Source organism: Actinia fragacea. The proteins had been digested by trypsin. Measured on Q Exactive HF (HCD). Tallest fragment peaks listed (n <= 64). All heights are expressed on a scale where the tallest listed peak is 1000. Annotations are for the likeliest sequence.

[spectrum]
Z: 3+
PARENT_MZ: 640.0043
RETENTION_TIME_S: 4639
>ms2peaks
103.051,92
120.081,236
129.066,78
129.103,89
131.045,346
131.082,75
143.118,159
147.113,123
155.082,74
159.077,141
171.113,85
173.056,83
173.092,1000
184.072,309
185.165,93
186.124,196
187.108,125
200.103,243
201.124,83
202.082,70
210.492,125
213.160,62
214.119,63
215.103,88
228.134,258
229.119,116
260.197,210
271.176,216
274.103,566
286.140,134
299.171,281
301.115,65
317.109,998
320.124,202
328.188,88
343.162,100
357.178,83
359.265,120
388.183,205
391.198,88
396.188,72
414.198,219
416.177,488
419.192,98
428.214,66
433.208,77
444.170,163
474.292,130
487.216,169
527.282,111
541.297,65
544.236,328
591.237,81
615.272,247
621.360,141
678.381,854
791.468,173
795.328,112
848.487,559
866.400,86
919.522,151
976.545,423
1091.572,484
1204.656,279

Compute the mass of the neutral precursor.
1916.991 Da. Working: subtract the proton mass 1.00728 from the m/z, then multiply by 3.

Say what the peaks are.
147.11 y1, 260.20 y2, 359.27 y3, 474.29 y4, 621.36 y5, 678.38 y6, 791.47 y7, 848.49 y8, 919.52 y9, 976.55 y10, 1091.57 y11, 1204.66 y12, 131.05 b1, 202.08 b2, 317.11 b3, 416.18 b4, 487.22 b5, 544.24 b6, 615.27 b7, 129.10 y1-18, 184.07 b2-18, 103.05 a1, 388.18 a4, 129.07 internal AG, 143.12 internal VA-28, 171.11 internal VA, 173.06 internal DG, 185.17 internal VI-28, 187.11 internal DV-28, 200.10 internal AGA, 201.12 internal ID-28, 213.16 internal VI, 215.10 internal DV, 228.13 internal VAG, 229.12 internal ID, 286.14 internal ADV, 299.17 internal VAGA, 301.12 internal DGAG, 320.12 internal GFD, 328.19 internal VID, 343.16 internal DVAG, 357.18 internal ADVA, 419.19 internal GFDV, 433.21 internal LGFD, 120.08 imm(F)

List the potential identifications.
[Carbamyl]-SADVAGAVIDGAGLGFDVLK (prob. 90%)

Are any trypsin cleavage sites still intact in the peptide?
Count: 0.

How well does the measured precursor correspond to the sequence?
Calculation gives m/z 640.0021, hence an error of +3.5 ppm.

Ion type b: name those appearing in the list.
b1, b2, b3, b4, b5, b6 and b7.